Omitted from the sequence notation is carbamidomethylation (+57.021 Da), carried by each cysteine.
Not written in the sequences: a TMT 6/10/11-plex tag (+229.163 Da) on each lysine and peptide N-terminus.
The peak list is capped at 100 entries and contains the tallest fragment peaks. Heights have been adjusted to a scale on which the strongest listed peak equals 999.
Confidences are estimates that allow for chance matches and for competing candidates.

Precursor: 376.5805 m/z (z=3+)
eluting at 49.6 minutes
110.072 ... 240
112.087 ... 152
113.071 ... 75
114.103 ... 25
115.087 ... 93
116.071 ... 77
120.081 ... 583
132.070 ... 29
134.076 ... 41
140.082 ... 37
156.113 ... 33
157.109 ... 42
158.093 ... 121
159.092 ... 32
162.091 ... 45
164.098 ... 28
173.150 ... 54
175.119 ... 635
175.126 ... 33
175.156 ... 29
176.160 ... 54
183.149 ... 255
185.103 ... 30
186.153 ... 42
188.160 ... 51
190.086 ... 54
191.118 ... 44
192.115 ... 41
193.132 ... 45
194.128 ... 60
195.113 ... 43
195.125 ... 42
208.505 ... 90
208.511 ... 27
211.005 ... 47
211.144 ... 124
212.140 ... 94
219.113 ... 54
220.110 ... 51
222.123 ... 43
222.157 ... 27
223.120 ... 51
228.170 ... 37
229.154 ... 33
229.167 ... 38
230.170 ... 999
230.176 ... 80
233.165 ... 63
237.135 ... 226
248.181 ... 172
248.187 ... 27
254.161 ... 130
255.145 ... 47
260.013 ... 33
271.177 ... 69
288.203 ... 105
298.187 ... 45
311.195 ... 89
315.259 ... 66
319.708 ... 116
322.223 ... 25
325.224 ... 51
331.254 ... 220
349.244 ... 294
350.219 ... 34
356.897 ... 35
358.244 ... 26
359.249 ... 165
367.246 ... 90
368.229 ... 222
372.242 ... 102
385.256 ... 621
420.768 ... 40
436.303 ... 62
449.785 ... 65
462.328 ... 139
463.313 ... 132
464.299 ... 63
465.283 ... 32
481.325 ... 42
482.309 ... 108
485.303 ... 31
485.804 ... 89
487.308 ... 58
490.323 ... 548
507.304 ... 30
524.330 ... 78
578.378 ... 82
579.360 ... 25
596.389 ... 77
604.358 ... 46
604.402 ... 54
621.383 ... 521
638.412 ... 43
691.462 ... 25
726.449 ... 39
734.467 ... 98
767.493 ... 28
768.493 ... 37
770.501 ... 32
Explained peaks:
- 112.087: imm R-NH3
- 120.081: imm F
- 157.109: y1-H2O
- 158.093: y1-NH3
- 175.119: y1
- 183.149: internal LP-CO
- 193.132: y3++
- 211.144: internal LP
- 230.170: intact tag
- 254.161: internal PR
- 271.177: y2-NH3
- 288.203: y2
- 311.195: y5-NH3++
- 319.708: y5++
- 349.244: a1
- 367.246: y3-H2O
- 368.229: y3-NH3
- 372.242: b4++
- 385.256: y3
- 420.768: b5++
- 462.328: a2
- 464.299: internal LPRP
- 490.323: b2
- 524.330: y4-NH3
- 621.383: y5-NH3
- 638.412: y5
- 726.449: b4-NH3
- 734.467: y6-NH3
Best match: FLPRPIR
How sure: 80%
Also possible: nothing close
Neutral mass: 1126.720 Da

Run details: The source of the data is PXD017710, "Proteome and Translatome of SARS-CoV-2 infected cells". Biological source: Homo sapiens. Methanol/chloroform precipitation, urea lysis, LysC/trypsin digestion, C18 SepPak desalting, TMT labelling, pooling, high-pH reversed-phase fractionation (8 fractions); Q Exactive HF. Protease: trypsin. Fragmentation: HCD; instrument: Q Exactive HF.